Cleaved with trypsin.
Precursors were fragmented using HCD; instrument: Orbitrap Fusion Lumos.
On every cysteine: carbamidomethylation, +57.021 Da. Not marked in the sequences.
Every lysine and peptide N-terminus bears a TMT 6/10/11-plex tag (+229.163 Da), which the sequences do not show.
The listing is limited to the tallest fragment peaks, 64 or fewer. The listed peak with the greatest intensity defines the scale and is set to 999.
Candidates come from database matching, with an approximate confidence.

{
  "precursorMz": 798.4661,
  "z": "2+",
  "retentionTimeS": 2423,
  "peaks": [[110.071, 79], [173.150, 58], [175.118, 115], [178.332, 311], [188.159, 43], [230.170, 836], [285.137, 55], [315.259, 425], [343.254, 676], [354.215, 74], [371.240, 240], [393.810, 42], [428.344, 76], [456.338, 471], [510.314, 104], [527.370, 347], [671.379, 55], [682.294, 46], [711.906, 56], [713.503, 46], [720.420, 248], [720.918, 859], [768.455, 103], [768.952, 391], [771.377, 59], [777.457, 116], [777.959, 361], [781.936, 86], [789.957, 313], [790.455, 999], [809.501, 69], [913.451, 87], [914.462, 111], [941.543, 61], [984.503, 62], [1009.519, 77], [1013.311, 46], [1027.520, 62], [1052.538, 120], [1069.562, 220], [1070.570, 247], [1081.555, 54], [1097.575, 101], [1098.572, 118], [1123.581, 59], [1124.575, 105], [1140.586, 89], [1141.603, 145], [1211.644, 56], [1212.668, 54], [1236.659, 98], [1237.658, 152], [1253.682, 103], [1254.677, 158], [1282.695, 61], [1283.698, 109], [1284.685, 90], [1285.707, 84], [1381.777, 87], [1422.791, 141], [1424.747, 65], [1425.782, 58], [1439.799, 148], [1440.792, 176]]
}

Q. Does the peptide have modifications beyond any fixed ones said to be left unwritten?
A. No, none.

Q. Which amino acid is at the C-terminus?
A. The residue is arginine (R).

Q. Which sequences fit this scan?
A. IIAPANMERPVR - very strong

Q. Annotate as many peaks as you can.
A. 175.118: y1+, 230.170: intact tag, 315.259: a1+, 343.254: b1+, 354.215: y3-NH3+, 371.240: y3+, 428.344: a2+, 456.338: b2+, 510.314: y4-NH3+, 527.370: b3+, 789.957: parent-NH3++, 809.501: b6+, 1052.538: y9-NH3+, 1069.562: y9+, 1070.570: y9+ isotope, 1123.581: y10-NH3+, 1140.586: y10+, 1236.659: y11-NH3+, 1253.682: y11+, 1254.677: y11+ isotope

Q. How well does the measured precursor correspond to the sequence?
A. Calculation gives m/z 798.4663, hence an error of -0.2 ppm.

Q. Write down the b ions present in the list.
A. b1, b2, b3 and b6.